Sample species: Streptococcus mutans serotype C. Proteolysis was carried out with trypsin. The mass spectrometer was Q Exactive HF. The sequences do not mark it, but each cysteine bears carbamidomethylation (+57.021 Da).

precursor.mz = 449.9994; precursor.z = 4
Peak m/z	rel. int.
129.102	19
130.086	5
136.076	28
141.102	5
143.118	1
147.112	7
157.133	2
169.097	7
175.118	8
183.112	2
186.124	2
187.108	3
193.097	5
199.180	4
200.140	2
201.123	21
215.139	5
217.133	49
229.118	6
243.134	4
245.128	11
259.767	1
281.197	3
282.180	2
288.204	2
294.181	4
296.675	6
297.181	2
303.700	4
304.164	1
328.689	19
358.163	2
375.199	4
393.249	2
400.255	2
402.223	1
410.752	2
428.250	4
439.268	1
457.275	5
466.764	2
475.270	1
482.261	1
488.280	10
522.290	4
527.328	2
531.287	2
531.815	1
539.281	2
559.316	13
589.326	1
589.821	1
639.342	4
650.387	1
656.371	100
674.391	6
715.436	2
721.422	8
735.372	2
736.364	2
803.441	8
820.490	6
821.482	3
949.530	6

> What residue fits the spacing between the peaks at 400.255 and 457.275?
The gap amounts to 57.020; the matching residue is glycine (G) at residue mass 57.021.

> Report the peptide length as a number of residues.
Peptide length = 16 residues.

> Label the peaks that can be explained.
y1 +K (147.112); y2 +F (294.181); y3 +V (393.249); y4 +E (522.290); y5 +K (650.387); y6 +A (721.422); y7 +V (820.490); y7 2+ (410.752); y8 +E (949.530); y8 2+ (475.270); y9 2+ +I (531.815); y10 2+ +D (589.326); b2 +GK (186.124); b4 +LT (400.255); b5 +G (457.275); b7 +YD (735.372); y1-H2O (129.102); y1-NH3 (130.086); b2-NH3 (169.097); b3-H2O (281.197); b3-NH3 (282.180); b3-H2O 2+ (141.102); b5-H2O (439.268); int. EVAK (428.250); Imm-Y (136.076)

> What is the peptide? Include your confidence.
GKLTGYDIEVAKEVFK - 99%